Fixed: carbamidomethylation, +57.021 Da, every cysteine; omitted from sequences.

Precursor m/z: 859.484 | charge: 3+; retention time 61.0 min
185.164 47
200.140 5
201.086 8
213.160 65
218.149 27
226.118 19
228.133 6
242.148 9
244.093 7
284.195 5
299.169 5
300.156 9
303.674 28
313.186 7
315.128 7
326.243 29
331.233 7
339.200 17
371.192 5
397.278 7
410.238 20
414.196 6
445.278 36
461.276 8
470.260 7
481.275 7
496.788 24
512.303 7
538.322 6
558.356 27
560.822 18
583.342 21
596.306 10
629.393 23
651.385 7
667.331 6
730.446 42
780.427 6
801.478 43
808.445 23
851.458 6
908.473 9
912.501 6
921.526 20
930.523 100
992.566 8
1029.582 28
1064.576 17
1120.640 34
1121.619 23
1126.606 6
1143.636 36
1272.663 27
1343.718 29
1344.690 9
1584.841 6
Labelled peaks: 218.149 -> y2, 331.233 -> y3, 445.278 -> y4, 558.356 -> y5, 629.393 -> y6, 730.446 -> y7, 801.478 -> y8, 930.523 -> y9, 1029.582 -> y10, 1143.636 -> y11, 1272.663 -> y12, 1343.718 -> y13, 1584.841 -> y16, 213.160 -> b2, 326.243 -> b3, 397.278 -> b4, 512.303 -> b5, 583.342 -> b6, 808.445 -> b8, 921.526 -> b9, 992.566 -> b10, 1120.640 -> b12, 200.140 -> y2-18, 912.501 -> y9-18, 1126.606 -> y11-17, 185.164 -> a2, 201.086 -> int AE, 226.118 -> int PQ, 228.133 -> int LN, 242.148 -> int QL, 244.093 -> int EN, 299.169 -> int ALN, 300.156 -> int LAD, 313.186 -> int QLA, 315.128 -> int AEN, 339.200 -> int PQL, 371.192 -> int LADA, 410.238 -> int APQL, 414.196 -> int AENV, 481.275 -> int PQLAA
Best candidate: VLLADAPQLAAGLAENVEATALNIAK - secure, 99%
Share of listed intensity explained: 82% | Cleavages seen: 21 of 25 | Residues the ladder does not order: V1-L2, P7-Q8, A11-G12, A25-K26

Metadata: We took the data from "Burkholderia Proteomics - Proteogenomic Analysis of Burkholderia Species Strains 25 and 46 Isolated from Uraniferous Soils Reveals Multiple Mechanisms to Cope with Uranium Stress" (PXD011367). The analysed material came from Burkholderia sp. H5.7(2011). Experimental condition: strain: SRS-46; genome: SAMN08567954; material: cells; treatment: untreated (no uranium); dose: 0 µM uranium; time: 1 day; medium: 4 M medium with 0.04% yeast extract. Cleaved with trypsin. Mass spectrometer used: Q Exactive.